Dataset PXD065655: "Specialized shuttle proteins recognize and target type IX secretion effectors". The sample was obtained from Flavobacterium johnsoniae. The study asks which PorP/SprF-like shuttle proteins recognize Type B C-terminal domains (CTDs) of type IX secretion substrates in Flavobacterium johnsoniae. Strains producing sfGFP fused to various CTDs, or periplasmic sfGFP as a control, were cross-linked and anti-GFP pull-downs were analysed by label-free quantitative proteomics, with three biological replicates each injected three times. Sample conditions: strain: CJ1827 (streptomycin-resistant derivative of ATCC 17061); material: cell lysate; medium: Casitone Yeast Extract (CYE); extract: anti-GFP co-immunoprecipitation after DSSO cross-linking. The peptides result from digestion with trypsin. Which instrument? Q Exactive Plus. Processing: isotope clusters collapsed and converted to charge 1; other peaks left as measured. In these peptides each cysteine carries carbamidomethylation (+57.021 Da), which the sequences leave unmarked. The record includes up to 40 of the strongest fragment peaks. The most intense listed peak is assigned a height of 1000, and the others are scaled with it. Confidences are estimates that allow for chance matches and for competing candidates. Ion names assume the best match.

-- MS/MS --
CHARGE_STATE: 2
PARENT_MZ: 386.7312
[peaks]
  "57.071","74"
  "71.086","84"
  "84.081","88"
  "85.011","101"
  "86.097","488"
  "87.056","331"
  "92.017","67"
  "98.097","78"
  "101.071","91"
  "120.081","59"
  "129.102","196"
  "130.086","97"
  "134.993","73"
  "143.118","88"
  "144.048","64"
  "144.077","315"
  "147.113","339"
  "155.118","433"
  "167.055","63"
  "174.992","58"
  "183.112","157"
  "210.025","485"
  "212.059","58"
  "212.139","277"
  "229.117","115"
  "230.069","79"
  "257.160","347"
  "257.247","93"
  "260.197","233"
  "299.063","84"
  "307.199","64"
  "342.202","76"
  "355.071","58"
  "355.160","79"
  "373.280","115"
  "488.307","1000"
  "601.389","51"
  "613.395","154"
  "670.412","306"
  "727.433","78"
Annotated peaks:
147.113 y1+
260.197 y2+
373.280 y3+
488.307 y4+
601.389 y5+
129.102 y1-H2O+
130.086 y1-NH3+
144.077 a2+
257.160 a3+
229.117 internal ID
342.202 internal IDL
84.081 K-NH3 immonium
86.097 L/I immonium
87.056 N immonium
Possible peptides:
* GNIDLLK	confident
Calculated mass: 771.4491 Da
Intensity explained: 53%
Backbone bonds with an ion: 5 of 6
Species: Flavobacterium johnsoniae
Precursor neutral mass: 771.448 Da
Cleavage: one end was not made by the enzyme
Order taken from the database: G1-N2